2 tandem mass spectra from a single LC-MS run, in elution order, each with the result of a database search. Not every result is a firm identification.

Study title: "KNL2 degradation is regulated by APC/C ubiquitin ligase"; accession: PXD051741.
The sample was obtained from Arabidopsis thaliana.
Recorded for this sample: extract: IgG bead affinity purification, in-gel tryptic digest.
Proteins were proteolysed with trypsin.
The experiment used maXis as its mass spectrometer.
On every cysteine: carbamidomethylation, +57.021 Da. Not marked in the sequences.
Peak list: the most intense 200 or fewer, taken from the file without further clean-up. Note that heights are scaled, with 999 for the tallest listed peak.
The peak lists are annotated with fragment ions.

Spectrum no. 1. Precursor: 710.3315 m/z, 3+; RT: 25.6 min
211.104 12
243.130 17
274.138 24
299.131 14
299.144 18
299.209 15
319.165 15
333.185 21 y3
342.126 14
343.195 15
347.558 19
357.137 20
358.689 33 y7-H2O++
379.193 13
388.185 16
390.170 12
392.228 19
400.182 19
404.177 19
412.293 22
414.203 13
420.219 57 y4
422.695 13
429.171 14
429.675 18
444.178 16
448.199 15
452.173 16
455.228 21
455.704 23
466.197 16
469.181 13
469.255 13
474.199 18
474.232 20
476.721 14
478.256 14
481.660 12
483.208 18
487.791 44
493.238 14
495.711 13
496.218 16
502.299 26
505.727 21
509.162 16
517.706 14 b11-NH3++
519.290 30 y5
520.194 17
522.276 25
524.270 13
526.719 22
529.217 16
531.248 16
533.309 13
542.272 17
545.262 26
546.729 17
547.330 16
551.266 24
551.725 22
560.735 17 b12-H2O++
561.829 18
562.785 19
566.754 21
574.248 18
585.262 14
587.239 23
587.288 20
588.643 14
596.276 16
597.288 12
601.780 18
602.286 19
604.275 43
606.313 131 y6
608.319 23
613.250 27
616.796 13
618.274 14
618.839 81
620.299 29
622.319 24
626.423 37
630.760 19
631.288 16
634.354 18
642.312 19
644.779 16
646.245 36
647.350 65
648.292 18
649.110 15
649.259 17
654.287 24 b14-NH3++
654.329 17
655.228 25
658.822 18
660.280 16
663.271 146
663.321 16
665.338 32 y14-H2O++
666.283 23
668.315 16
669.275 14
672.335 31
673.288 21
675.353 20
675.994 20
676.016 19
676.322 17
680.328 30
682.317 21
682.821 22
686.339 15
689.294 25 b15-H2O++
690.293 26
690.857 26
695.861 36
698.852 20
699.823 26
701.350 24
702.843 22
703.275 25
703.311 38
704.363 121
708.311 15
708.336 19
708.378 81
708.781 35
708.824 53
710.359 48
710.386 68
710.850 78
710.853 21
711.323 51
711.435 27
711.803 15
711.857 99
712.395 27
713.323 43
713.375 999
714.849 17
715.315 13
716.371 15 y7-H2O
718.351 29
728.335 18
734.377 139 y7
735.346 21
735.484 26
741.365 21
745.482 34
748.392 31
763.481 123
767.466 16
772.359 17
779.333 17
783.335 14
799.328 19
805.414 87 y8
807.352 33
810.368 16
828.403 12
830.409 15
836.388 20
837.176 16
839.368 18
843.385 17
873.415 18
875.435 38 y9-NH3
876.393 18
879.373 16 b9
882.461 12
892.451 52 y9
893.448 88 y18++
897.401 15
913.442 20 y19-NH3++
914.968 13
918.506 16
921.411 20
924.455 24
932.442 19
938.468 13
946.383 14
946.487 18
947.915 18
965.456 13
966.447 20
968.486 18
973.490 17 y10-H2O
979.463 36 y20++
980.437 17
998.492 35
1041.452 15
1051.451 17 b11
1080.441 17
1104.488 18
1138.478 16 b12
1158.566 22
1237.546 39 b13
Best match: GNN(deam)GDVHSPTASVSAQSVSSAR
Assignment confidence: 0.80
Could also be: another sequence or form (0.20)

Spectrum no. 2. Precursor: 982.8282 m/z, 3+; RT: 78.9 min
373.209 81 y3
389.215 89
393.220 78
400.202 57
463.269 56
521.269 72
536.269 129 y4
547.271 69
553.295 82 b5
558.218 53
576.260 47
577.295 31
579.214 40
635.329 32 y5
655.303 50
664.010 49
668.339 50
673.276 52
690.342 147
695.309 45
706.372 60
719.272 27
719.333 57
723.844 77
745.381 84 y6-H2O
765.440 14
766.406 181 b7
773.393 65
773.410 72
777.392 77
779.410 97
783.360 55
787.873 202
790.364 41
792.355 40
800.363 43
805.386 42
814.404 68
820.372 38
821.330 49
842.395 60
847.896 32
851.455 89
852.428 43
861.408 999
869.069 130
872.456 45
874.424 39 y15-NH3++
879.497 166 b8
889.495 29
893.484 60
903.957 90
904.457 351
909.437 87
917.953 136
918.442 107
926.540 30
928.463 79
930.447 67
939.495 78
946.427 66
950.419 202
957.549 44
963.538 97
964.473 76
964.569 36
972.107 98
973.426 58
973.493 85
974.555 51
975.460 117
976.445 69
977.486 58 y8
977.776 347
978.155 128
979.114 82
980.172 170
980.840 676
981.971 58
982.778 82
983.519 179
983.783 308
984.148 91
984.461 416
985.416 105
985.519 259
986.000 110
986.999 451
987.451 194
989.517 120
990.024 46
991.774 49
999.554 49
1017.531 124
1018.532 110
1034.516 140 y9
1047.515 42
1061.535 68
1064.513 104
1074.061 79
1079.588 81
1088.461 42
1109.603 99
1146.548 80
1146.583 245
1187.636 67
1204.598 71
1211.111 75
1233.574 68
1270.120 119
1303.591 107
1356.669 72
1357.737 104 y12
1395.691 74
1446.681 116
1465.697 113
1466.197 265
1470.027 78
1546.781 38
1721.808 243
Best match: (+26)-VIENANVIMATYEDPLLGDVQVYPEK
Assignment confidence: 0.40
Could also be: another sequence or form (0.60)